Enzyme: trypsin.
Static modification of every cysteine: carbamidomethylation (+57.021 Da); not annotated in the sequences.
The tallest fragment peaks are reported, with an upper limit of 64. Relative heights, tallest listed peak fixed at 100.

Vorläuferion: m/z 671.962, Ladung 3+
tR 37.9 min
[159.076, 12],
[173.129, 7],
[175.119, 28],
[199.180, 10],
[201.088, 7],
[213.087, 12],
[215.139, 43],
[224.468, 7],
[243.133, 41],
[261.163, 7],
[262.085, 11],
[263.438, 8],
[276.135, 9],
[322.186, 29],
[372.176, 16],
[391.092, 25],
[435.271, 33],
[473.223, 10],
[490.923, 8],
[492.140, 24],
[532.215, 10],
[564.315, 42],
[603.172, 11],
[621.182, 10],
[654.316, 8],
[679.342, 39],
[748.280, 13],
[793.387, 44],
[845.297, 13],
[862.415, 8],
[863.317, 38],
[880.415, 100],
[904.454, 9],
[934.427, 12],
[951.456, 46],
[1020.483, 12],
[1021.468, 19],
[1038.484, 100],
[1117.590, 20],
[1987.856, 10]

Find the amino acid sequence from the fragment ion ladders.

Converting the precursor at m/z 671.962 (3+) to neutral mass gives 2012.864 Da.

Here is the y series, read from the C-terminus and starting from water plus a proton (19.018):
y1 175.119: +156.101 = R
y2 322.186: +147.067 = F
y3 435.271: +113.085 = L/I
y4 564.315: +129.044 = E
y5 679.342: +115.027 = D
y6 793.387: +114.045 = N
y7 880.415: +87.028 = S
y8 951.456: +71.041 = A
y9 1038.484: +87.028 = S
Beyond the last y ion, up to the whole peptide (MH+): 975.39 = a gap of unknown composition

Series: b; read from: N-terminus; start: a proton (1.007):
b2 243.133: +242.126 = perhaps E + L/I, or K + N (order unknown)
b3 372.176: +129.043 = E
b4 473.223: +101.047 = T
b6 748.280: +275.057 = perhaps C(+57.02) + D (order unknown)
b7 863.317: +115.037 = D

b 863.317 plus y 1038.484 differs from the neutral mass plus two protons by 113.08 = L/I

Together the steps give [gap 242.126]ET[gap 275.057]DLSASNDELFR, with each open stretch written as its mass. I and L are not distinguished.

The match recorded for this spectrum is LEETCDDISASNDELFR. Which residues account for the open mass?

242.126: LE, 242.127 by calculation
275.057: C(+57.02)D, 275.058 by calculation
Whole peptide: calculated 2012.863 Da, measured 2012.864.

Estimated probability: 99%
Peak identities: 1038.484 is y9; 880.415 is y7; 951.456 is y8; 793.387 is y6; 215.139 is a2; 564.315 is y4; 243.133 is b2; 679.342 is y5; 863.317 is b7; 435.271 is y3; 322.186 is y2; 175.119 is y1; 391.092 is CDD internal; 492.140 is TCDD internal; 1021.468 is y9-17; 372.176 is b3; 845.297 is b7-18; 748.280 is b6; 159.076 is SA internal; 934.427 is y8-17; 1020.483 is y9-18; 262.085 is TC internal; 473.223 is b4; 862.415 is y7-18